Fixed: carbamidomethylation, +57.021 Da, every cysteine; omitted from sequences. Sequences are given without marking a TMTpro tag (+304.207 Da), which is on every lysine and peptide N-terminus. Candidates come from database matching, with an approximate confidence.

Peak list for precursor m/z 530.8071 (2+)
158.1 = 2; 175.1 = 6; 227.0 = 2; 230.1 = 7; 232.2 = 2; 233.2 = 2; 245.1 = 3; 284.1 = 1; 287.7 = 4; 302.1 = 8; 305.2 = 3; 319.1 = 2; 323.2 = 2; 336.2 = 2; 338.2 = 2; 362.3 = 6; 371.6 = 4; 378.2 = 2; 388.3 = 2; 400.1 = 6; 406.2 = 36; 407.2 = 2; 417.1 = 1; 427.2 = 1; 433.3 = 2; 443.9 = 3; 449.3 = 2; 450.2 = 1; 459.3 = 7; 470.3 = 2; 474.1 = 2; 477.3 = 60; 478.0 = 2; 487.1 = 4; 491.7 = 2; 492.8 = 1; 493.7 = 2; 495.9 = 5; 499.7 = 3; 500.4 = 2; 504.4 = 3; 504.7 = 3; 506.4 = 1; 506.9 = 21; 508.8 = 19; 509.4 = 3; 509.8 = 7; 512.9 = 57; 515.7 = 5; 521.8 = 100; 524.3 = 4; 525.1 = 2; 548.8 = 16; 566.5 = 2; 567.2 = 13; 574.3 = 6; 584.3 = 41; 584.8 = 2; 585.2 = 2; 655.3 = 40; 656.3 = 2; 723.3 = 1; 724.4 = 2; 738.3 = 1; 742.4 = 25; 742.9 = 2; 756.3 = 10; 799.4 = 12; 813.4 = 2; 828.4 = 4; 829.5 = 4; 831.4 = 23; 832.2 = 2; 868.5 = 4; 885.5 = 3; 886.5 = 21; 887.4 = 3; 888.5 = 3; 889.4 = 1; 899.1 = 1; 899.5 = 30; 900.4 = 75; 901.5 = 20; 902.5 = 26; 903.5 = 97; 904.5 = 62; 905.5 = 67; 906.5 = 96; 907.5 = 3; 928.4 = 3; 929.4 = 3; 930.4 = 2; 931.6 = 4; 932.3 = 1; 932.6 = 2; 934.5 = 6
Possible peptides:
- TAPPAGSR (prob. 0.85)
- DGAIAGPR (prob. 0.10)
Another sequence also explains some of the peaks.
Modified residues: only the fixed ones
Calculated monoisotopic mass: 1059.5997 Da
Precursor error: -0.1 ppm
Backbone bonds with an ion: 6 of 7
Precursor neutral mass: 1059.600 Da
Annotated peaks under the best match: 521.8 is precursor-H2O^2, 477.3 is b2, 584.3 is y6, 655.3 is y7, 406.2 is b1, 742.4 is b5, 886.5 is b7, 567.2 is y6-NH3, 799.4 is b6, 302.1 is y3-NH3, 459.3 is b2-H2O, 574.3 is b3, 175.1 is y1, 868.5 is b7-H2O, 887.4 is b7 M+1, 245.1 is y2-NH3, 449.3 is a2, 724.4 is b5-H2O, 158.1 is y1-NH3, 407.2 is b1 M+1, 656.3 is y7 M+1

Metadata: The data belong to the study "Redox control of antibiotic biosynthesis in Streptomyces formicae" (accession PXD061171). In terms of species, the sample is from Streptomyces formicae. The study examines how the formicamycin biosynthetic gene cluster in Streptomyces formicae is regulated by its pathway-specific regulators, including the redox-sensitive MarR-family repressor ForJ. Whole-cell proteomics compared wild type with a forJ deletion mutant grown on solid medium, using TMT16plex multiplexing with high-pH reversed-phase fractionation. Conditions of this sample: material: whole-cell biomass; medium: SFM agar; time: 5 days growth. The proteins were cleaved with trypsin. Spectra from Orbitrap Eclipse, fragmentation method CID. Fragment masses are of low resolution, good to about 0.5 m/z.